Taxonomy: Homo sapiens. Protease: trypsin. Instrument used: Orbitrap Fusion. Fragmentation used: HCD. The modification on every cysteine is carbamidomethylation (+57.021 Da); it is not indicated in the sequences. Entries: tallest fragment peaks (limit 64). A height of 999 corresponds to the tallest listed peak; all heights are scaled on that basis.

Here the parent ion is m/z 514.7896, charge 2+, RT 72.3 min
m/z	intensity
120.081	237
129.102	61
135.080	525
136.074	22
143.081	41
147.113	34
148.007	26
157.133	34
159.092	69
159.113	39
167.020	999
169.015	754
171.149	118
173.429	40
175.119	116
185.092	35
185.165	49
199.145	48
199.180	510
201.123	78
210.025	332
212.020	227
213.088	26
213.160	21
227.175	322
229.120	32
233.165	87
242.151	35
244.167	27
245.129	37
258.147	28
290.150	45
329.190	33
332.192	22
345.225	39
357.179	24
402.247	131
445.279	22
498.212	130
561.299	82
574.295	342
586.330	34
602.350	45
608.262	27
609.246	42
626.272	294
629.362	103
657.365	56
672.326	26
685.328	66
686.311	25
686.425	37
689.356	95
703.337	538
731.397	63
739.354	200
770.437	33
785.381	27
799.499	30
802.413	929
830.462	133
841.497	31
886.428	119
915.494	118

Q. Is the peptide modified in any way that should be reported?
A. No modification to report.

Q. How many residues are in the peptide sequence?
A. The peptide is 9 residues long.

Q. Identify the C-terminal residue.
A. Arginine (R)

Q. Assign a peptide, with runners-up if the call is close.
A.
#1 LLVEGDNLR | 99%

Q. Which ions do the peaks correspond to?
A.
y1+: 175.119
y3+: 402.247
y5+: 574.295
y6+: 703.337
y7+: 802.413
y8+: 915.494
b2+: 227.175
y6-H2O+: 685.328
y6-NH3+: 686.311
y7-NH3+: 785.381
a2+: 199.180

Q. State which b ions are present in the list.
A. b2.

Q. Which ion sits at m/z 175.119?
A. What appears at m/z 175.119 is y1+, namely the last residue (R), charge 1+.

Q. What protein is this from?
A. DNA-directed RNA polymerase III subunit RPC1 (POLR3A, O14802), residues 1225 to 1233.

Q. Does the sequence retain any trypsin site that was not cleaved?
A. Zero.